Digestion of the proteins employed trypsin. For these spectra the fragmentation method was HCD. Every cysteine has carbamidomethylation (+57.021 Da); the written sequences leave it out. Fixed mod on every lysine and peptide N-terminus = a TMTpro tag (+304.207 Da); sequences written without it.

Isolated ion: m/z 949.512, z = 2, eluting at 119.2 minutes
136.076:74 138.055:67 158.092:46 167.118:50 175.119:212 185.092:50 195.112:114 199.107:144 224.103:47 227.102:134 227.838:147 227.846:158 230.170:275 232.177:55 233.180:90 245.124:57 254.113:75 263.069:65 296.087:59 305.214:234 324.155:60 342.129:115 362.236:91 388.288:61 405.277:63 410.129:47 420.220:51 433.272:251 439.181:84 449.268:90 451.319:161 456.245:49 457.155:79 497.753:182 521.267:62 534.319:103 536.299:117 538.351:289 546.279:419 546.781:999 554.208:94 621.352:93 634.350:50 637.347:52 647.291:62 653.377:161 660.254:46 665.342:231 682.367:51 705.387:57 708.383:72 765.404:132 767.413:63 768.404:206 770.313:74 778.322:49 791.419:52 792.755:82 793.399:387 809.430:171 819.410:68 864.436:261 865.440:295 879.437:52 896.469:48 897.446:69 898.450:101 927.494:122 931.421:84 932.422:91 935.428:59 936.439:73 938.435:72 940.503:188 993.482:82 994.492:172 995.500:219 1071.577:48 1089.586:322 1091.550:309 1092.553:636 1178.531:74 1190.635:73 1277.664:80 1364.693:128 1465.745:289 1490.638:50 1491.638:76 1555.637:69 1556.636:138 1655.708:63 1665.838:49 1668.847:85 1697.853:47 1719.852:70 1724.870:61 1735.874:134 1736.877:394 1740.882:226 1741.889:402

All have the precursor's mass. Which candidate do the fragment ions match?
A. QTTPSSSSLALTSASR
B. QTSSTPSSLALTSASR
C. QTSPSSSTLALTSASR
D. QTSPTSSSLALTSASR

B fits best. b and y ions with a match: 9 for A, 15 for B, 11 for C and 11 for D.

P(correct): 0.99
Peak assignments: 158.092: y1-NH3; 175.119: y1; 245.124: y2-NH3; 305.214: intact tag; 405.277: a1; 420.220: y4; 433.272: b1; 521.267: y5; 534.319: b2; 621.352: b3; 634.350: y6; 705.387: y7; 708.383: b4; 791.419: b5-H2O; 809.430: b5; 940.503: parent-H2O++; 1071.577: y11-H2O; 1089.586: y11; 1190.635: y12; 1277.664: y13; 1364.693: y14; 1465.745: y15